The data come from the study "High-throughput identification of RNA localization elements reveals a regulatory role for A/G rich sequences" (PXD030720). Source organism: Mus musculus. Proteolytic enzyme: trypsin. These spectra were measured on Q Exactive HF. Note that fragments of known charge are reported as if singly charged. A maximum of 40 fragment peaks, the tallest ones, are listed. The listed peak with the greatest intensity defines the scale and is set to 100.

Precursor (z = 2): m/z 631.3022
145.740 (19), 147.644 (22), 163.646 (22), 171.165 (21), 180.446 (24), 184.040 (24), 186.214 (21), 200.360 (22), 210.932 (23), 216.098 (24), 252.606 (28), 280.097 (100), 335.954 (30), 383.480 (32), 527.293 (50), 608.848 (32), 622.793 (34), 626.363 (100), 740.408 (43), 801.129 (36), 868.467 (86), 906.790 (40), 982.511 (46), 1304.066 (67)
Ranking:
1. LRQEVNQNM(ox)N	secure
Calculated monoisotopic mass: 1260.5881 Da; Precursor error: +1.4 ppm; Share of listed intensity explained: 51%; Protein match: Mitochondrial import receptor subunit TOM34 (Tomm34, Q9CYG7); Organism: Mus musculus; Order not shown by the fragments: L1-E4, M9-N10
Fragment ions: y2 at 280.097; b4 at 527.293; b5 at 626.363; b6 at 740.408; b7 at 868.467; b8 at 982.511; y2-CH4SO at 216.098; p-NH3 2+ at 622.793